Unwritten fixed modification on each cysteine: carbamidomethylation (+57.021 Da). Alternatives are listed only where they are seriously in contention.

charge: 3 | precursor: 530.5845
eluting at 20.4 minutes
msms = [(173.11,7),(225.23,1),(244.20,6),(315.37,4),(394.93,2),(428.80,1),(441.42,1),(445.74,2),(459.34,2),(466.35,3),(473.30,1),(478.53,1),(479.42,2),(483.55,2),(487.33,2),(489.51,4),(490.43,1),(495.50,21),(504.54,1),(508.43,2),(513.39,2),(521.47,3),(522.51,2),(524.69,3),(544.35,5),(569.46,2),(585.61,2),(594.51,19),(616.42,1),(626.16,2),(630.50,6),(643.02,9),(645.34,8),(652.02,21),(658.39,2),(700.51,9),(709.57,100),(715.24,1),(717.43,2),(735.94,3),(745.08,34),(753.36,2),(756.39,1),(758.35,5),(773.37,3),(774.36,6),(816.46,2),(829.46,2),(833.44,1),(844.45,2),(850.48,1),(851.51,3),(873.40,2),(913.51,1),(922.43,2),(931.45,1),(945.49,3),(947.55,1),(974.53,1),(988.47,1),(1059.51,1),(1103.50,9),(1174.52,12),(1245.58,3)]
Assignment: TADDGRTVETGGDAPK
ID confidence: 0.99
PTMs: none | Molecular formula: C63H104N20O28 | Monoisotopic mass: 1588.7329 Da | Bonds covered: 12 of 15 | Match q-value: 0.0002 | Order taken from the database: G5-R6, G12-D13, P15-K16
Matched peaks: 244.20 = y2 | 315.37 = y3 | 544.35 = y6 | 645.34 = y7 | 774.36 = y8 | 873.40 = y9 | 974.53 = y10 | 594.51 = y12++ | 652.02 = y13++ | 709.57 = y14++ | 745.08 = y15++ | 173.11 = b2 | 816.46 = b8 | 945.49 = b9 | 1103.50 = b11 | 643.02 = y13-H2O++ | 700.51 = y14-H2O++ | 735.94 = y15-H2O++ | 524.69 = prec-H2O+++

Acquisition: Sample details: run type: fraction series; organism: Candidatus Nanohaloarchaeum antarcticus with Halorubrum lacusprofundi (enrichment co-culture); material: cells (whole cell protein extract); extract: SDS-PAGE gel slice, in-gel trypsin digest; fraction: gel slice below 52 kDa. The protease used was trypsin. Spectra were acquired on Orbitrap Fusion Lumos. The fragment scans are low resolution (about ±0.5 m/z).